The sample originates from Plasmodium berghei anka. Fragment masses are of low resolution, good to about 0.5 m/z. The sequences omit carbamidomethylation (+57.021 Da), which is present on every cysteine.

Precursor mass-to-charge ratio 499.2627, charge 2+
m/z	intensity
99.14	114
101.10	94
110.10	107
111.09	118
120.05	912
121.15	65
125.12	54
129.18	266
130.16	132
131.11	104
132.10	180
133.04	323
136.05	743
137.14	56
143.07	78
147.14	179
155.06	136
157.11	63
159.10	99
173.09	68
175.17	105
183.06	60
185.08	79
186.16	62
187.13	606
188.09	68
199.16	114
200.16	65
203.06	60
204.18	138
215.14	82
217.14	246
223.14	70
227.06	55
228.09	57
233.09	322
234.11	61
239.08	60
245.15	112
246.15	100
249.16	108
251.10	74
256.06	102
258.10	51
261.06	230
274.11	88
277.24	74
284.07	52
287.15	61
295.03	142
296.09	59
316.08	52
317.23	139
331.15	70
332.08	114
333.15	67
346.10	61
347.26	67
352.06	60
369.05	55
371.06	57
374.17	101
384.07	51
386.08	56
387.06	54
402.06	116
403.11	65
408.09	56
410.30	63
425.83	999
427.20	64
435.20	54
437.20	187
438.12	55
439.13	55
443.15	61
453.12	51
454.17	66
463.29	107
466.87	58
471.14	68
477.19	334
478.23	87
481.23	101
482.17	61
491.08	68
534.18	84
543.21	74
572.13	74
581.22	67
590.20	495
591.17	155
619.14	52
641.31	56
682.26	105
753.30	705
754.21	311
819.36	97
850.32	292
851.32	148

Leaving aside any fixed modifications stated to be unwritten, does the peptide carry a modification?
No reportable modification.

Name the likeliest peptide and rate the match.
1. FPYICLGK 99%

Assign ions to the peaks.
* 136.05 = imm(Y)
* 147.14 = y1
* 204.18 = y2
* 217.14 = a2
* 227.06 = b2-H2O
* 245.15 = b2
* 317.23 = y3
* 408.09 = b3
* 425.83 = y7^2
* 477.19 = y4
* 478.23 = y4+i
* 590.20 = y5
* 591.17 = y5+i
* 753.30 = y6
* 754.21 = y6+i
* 850.32 = y7

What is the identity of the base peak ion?
m/z 425.83 corresponds to y7^2, i.e. the last 7 residues (PYICLGK), charge 2+.

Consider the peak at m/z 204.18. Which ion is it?
m/z 204.18, ion y2, the last 2 residues (GK), charge 1+.

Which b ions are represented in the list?
b2 and b3.

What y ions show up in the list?
y1, y2, y3, y4, y5, y6 and y7.